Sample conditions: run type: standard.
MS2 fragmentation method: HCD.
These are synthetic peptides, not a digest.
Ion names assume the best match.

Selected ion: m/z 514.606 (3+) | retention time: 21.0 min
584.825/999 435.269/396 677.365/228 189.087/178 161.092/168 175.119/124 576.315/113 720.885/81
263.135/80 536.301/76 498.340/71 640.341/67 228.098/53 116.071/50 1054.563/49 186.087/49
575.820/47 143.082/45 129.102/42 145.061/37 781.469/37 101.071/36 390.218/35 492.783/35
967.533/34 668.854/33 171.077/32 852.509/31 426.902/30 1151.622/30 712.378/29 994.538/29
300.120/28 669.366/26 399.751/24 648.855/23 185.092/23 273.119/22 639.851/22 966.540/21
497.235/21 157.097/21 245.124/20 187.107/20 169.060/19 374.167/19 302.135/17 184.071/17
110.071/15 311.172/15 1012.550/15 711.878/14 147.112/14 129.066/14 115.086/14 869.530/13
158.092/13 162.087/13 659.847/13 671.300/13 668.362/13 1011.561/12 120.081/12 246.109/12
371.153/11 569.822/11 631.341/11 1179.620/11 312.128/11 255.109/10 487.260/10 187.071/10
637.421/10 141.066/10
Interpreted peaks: 175.119 -> y1 +R, 498.340 -> y4 +PLL, 399.751 -> y7^2 +GSR, 869.530 -> y8 +A, 435.269 -> y8^2, 492.783 -> y9^2 +D, 536.301 -> y10^2 +S, 584.825 -> y11^2 +P, 648.855 -> y12^2 +Q, 677.365 -> y13^2 +G, 720.885 -> y14^2 +S, 189.087 -> b2 +TS, 246.109 -> b3 +G, 374.167 -> b4 +Q, 158.092 -> y1-NH3, 637.421 -> y5-NH3, 781.469 -> y7-NH3, 852.509 -> y8-NH3, 966.540 -> y9-H2O, 967.533 -> y9-NH3, 1054.563 -> y10-NH3, 1151.622 -> y11-NH3, 575.820 -> y11-H2O^2, 576.315 -> y11-NH3^2, 639.851 -> y12-H2O^2, 640.341 -> y12-NH3^2, 668.362 -> y13-H2O^2, 668.854 -> y13-NH3^2, 711.878 -> y14-H2O^2, 171.077 -> b2-H2O, 228.098 -> b3-H2O, 161.092 -> a2, 129.066 -> int(AG), 145.061 -> int(SG), 157.097 -> int(PS-CO), 185.092 -> int(PS), 186.087 -> int(GQ), 187.071 -> int(DA), 255.109 -> int(SGQ-H2O), 273.119 -> int(SGQ), 300.120 -> int(PSD), 371.153 -> int(PSDA), 101.071 -> imm Q
Candidate: TSGQPSDAGSRPLLR 0.99
Modifications: none; Elemental formula: C63H108N22O23; Matched intensity: 83%; Bonds covered: 10 of 14; Precursor neutral mass: 1540.796 Da